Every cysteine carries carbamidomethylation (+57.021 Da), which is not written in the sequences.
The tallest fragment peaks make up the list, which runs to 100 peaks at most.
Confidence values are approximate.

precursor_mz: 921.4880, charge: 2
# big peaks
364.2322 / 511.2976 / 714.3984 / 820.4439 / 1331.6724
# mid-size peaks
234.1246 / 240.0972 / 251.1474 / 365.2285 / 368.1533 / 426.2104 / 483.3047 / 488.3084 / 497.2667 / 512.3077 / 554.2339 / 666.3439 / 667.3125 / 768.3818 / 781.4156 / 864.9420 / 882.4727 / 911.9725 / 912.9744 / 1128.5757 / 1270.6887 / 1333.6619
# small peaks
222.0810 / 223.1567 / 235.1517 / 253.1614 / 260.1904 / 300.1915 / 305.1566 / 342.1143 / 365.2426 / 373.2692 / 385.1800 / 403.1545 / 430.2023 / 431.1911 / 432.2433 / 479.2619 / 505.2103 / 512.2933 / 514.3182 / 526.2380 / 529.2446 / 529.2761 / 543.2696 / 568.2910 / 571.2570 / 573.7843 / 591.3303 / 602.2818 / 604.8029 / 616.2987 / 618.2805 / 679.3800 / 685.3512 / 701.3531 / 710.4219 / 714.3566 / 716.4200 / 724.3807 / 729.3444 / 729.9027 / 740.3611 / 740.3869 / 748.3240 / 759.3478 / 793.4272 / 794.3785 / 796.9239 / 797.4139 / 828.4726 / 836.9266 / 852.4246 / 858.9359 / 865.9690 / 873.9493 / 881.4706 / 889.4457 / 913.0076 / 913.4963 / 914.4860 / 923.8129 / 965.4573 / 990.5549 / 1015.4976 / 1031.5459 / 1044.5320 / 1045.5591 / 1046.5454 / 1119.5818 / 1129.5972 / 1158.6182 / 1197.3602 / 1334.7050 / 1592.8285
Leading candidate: LHLFPDEYIPEDILK
How sure: 99%
PTMs: none
Molecular formula: C88H132N18O25
Error: +0.2 ppm
Matched intensity: 39%
Bonds covered: 9 of 14
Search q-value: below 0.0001
Source protein: Large ribosomal subunit protein uL13m (MRPL13, Q9BYD1)
Residues: 125-139
Protein's organism: Homo sapiens
Measured neutral mass: 1840.961 Da
Peak annotations: 714.3984 = y6 | 364.2322 = b3 | 511.2976 = b4 | 1331.6724 = y11 | 912.9744 = precursor-NH3 2+ | 483.3047 = a4 | 251.1474 = b2 | 666.3439 = y11 2+ | 864.9420 = y14 2+ | 1128.5757 = b9 | 488.3084 = y4 | 618.2805 = PDEYI internal | 852.4246 = b7 | 1015.4976 = b8 | 1119.5818 = y9 | 223.1567 = a2 | 990.5549 = y8

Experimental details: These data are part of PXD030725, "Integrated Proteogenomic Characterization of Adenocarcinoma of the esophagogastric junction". The sample under study is from Homo sapiens. The sample: material: esophagogastric junction tissue. Digestion was done with trypsin. Instrument: autoflex.